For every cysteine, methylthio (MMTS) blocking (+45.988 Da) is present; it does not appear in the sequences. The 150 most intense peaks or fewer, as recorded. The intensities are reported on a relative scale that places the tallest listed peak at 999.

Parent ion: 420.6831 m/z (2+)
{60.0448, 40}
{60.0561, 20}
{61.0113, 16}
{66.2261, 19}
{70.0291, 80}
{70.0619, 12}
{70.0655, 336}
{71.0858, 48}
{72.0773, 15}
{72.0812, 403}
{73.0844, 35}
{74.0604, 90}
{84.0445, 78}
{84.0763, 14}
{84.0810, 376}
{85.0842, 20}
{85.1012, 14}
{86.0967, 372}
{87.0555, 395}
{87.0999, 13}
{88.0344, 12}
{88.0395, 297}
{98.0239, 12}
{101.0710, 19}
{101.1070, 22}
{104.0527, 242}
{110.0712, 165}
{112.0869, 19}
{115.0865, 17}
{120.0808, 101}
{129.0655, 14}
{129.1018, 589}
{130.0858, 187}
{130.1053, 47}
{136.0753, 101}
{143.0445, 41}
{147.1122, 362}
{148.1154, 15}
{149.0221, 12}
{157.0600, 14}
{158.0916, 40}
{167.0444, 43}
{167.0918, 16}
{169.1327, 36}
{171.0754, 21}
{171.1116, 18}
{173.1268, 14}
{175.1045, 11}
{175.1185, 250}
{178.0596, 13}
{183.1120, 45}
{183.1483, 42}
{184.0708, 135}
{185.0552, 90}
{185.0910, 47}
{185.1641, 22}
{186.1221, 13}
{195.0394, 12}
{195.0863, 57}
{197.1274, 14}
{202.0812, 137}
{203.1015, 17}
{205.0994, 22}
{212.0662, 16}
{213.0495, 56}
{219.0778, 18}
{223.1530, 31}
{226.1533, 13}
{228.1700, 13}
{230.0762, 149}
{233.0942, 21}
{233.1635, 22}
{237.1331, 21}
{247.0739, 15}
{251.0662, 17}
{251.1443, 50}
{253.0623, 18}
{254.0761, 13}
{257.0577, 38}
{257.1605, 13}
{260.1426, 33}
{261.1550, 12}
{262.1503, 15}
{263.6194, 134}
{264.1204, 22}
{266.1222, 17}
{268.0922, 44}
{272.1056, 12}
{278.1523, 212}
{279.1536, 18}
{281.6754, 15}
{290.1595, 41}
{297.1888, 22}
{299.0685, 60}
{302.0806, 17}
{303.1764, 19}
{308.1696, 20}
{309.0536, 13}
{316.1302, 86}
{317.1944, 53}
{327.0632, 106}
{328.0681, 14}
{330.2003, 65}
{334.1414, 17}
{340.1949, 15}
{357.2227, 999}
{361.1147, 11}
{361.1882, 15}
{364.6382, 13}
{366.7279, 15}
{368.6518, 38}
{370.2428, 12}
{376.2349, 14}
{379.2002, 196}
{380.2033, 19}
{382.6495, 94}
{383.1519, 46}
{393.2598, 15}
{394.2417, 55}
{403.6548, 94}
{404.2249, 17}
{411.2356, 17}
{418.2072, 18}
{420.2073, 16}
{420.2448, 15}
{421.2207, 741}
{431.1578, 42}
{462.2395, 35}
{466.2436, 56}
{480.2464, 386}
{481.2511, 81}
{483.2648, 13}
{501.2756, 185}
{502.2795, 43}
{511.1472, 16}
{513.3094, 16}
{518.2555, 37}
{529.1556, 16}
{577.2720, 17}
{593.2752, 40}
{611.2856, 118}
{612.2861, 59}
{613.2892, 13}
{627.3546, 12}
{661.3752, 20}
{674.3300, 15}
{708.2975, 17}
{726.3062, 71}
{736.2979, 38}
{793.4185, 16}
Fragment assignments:
| m/z | ion |
|---|---|
| 129.1018 | y1-H2O |
| 87.0555 | a1 |
| 480.2464 | y4 |
| 84.0810 | immonium K-NH3 |
| 147.1122 | y1 |
| 88.0395 | immonium D |
| 104.0527 | immonium M |
| 278.1523 | y2 |
| 379.2002 | y3 |
| 130.0858 | y1-NH3 |
| 230.0762 | b2 |
| 202.0812 | a2 |
| 611.2856 | y5 |
| 74.0604 | immonium T |
| 316.1302 | MTT-H2O internal |
| 481.2511 | y4 iso1 |
| 726.3062 | y6 |
| 612.2861 | y5 iso1 |
| 213.0495 | b2-NH3 |
| 130.1053 | y1-H2O iso1 |
| 593.2752 | y5-H2O |
| 462.2395 | y4-H2O |
| 260.1426 | y2-H2O |
| 101.1070 | immonium K |
| 85.0842 | immonium K-NH3 iso1 |
| 380.2033 | y3 iso1 |
| 279.1536 | y2 iso1 |
| 334.1414 | MTT internal |
| 708.2975 | y6-H2O |
| 212.0662 | b2-H2O |
| 361.1882 | y3-H2O |
| 148.1154 | y1 iso1 |
| 613.2892 | y5 iso2 |
| 361.1147 | b3 |
Match: NDMTTMK, probability 99%
Elemental formula: C32H57N9O13S2; Precursor error: -0.1 ppm; Matched intensity: 39%; Bond coverage: 6 of 6; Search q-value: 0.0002; Protein match: SRP-independent targeting protein 3 (PHO88, P38264); Location: 58-64; Observed mass: 839.352 Da; Order not shown by the fragments: none

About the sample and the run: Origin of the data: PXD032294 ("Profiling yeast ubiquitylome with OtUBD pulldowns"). This sample is of Saccharomyces cerevisiae origin. Sample conditions: material: whole cell lysate, affinity pulldown eluate; medium: YPD; time: mid-exponential phase. Proteins were digested with trypsin. Instrument | Q Exactive.